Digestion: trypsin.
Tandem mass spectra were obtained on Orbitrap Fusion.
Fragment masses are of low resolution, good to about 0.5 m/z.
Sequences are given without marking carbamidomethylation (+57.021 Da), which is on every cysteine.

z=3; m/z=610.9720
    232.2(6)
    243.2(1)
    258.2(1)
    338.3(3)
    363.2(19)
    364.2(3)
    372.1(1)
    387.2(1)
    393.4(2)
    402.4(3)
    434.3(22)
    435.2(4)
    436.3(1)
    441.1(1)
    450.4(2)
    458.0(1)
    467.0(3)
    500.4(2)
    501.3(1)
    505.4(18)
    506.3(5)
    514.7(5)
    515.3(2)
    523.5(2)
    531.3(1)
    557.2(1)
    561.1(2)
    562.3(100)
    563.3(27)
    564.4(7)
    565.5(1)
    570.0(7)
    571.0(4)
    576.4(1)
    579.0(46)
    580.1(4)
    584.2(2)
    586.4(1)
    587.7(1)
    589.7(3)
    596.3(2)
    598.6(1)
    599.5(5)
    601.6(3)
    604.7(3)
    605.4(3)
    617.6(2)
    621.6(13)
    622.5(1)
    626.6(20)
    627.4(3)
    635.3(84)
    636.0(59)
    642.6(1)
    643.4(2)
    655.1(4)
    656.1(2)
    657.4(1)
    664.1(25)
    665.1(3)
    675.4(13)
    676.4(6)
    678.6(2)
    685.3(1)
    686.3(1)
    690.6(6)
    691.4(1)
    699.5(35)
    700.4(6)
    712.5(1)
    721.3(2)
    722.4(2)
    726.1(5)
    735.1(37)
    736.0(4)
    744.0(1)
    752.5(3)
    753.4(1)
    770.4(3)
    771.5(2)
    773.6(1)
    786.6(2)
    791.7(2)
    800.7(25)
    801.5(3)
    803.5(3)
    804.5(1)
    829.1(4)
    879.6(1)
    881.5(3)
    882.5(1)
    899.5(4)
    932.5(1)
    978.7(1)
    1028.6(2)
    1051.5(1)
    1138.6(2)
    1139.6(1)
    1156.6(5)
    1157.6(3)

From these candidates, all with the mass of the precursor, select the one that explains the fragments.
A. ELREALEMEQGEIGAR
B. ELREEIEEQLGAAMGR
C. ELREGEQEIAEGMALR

The answer is B, ELREEIEEQLGAAMGR. How many b and y ions does each candidate match? 5 for A, 28 for B and 5 for C.

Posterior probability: 99%
Fragment matches:
ion	m/z
y2	232.2
y7^2+	338.3
y3	363.2
y3 isotope	364.2
y8^2+	402.4
y4	434.3
y4 isotope	435.2
y9^2+	467.0
a4	500.4
y5	505.4
y5 isotope	506.3
y6	562.3
y6 isotope	563.3
b9^2+	579.0
b10-H2O^2+	626.6
b10^2+	635.3
b11^2+	664.1
y7	675.4
y7 isotope	676.4
b12^2+	699.5
b13^2+	735.1
b6-H2O	752.5
b6-H2O isotope	753.4
b6	770.4
b6 isotope	771.5
b14^2+	800.7
y8	803.5
y8 isotope	804.5
b15^2+	829.1
b7-H2O	881.5
b7-H2O isotope	882.5
b7	899.5
b8	1028.6
b9	1156.6